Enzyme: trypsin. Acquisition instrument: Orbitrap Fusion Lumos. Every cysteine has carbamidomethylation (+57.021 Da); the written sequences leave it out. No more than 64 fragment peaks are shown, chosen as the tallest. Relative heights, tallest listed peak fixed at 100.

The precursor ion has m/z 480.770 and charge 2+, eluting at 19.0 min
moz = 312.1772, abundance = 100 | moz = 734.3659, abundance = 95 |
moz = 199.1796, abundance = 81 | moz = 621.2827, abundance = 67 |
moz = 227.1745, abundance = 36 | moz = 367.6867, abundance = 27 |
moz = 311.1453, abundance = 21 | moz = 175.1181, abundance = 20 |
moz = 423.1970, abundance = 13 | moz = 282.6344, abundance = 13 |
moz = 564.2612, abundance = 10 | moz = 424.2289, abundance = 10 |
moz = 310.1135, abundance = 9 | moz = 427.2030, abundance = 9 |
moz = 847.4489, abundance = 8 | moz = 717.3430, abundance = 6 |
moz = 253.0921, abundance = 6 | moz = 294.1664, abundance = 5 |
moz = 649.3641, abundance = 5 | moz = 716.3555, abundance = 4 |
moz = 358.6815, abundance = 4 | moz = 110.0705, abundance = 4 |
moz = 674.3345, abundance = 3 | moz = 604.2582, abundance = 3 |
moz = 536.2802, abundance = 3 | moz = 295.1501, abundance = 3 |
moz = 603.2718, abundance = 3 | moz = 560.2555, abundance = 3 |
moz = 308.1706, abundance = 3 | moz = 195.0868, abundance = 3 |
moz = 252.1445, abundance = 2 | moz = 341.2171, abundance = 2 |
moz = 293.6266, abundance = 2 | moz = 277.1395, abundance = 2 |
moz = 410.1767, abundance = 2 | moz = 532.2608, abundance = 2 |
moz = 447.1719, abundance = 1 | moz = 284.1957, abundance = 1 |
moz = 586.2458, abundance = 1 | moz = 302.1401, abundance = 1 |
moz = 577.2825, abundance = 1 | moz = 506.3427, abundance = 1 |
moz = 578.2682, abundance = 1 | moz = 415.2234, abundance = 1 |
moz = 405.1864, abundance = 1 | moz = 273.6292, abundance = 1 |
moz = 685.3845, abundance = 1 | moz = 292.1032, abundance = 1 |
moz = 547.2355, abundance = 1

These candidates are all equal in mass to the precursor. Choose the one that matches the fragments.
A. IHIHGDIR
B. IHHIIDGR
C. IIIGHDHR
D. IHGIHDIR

IIIGHDHR, labeled C. Counting the matched b and y ions gives 3 for A, 3 for B, 13 for C and 4 for D.

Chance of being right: 99%
Peaks accounted for: {"imm. H": 110.0705, "y1": 175.1181, "internal GH": 195.0868, "a2": 199.1796, "b2": 227.1745, "internal HD": 253.0921, "y4-H2O++": 273.6292, "y4++": 282.6344, "internal IIG": 284.1957, "y2-H2O": 294.1664, "y2-NH3": 295.1501, "y5-H2O++": 302.1401, "internal IGH": 308.1706, "internal GHD": 310.1135, "y5++": 311.1453, "y2": 312.1772, "y6-H2O++": 358.6815, "y6++": 367.6867, "y3-NH3": 410.1767, "y7-H2O++": 415.2234, "internal IGHD": 423.1970, "y7++": 424.2289, "y3": 427.2030, "internal GHDH": 447.1719, "y4-NH3": 547.2355, "y4": 564.2612, "y5-H2O": 603.2718, "y5-NH3": 604.2582, "y5": 621.2827, "b6": 649.3641, "y6-H2O": 716.3555, "y6-NH3": 717.3430, "y6": 734.3659, "y7": 847.4489}